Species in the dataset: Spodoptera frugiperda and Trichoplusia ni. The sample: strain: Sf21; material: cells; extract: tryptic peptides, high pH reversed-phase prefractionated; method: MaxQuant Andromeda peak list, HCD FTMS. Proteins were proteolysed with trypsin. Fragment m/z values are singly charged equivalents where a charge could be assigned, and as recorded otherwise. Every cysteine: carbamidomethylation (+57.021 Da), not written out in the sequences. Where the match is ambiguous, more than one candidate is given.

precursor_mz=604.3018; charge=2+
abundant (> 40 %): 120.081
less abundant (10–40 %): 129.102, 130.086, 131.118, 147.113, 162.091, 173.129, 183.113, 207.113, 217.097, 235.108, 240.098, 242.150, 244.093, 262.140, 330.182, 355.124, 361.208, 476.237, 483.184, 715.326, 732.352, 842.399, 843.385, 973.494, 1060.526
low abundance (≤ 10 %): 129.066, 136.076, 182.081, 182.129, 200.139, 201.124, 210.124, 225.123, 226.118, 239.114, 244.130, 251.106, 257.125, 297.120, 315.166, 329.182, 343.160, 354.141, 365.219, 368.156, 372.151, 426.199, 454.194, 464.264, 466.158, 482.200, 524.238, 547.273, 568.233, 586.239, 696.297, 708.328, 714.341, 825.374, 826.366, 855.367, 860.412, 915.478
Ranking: {"FSLQQGADVDK": 0.99}
PTMs: none; Calculated monoisotopic mass: 1206.5881 Da; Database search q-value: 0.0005; Source protein: COP9 signalosome complex subunit 3 (LOC118263240, A0A2H1VGU3); Residues: 66-76; Neutral mass: 1206.589 Da
Identified fragments: 120.081 = immonium F; 129.066 = GA internal; 129.102 = y1-H2O; 130.086 = y1-NH3; 147.113 = y1; 173.129 = SL-CO internal; 183.113 = SL-H2O internal; 201.124 = SL internal; 207.113 = a2; 217.097 = b2-H2O; 235.108 = b2; 242.150 = LQ internal; 244.093 = GAD internal; 244.130 = y2-H2O; 257.125 = QQ internal; 262.140 = y2; 329.182 = SLQ internal; 330.182 = b3-H2O; 343.160 = GADV internal; 361.208 = y3; 372.151 = QGAD internal; 476.237 = y4; 547.273 = y5; 714.341 = y7-H2O; 715.326 = y7-NH3; 732.352 = y7; 842.399 = y8-H2O; 843.385 = y8-NH3; 860.412 = y8; 973.494 = y9; 1060.526 = y10